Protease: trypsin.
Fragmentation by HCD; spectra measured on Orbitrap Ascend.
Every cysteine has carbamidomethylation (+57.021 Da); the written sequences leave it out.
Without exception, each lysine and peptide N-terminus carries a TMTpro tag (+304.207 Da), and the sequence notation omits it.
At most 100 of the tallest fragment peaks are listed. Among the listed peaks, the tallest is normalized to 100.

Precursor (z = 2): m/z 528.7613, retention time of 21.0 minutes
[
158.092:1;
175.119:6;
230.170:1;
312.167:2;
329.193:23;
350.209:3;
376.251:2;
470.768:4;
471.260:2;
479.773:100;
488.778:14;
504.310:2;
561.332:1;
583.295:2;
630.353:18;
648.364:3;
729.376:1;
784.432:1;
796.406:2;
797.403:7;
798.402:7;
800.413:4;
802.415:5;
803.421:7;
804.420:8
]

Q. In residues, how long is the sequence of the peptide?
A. The peptide has 7 residues.

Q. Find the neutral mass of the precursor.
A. 1055.508 Da, obtained as 2 × (m/z − 1.00728).

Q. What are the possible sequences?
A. AGS[+79.9663]QGPR 90%

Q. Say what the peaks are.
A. 175.12 (y1); 329.19 (y3); 376.25 (b1); 158.09 (y1-17); 312.17 (y3-17); 583.30 (y6-98); 630.35 (b4-98); 784.43 (b6-98); 479.77 (p-98^2+)

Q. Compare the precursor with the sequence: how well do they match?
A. The theoretical m/z is 528.7616, which gives an error of -0.5 ppm.

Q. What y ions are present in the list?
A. y1 and y3.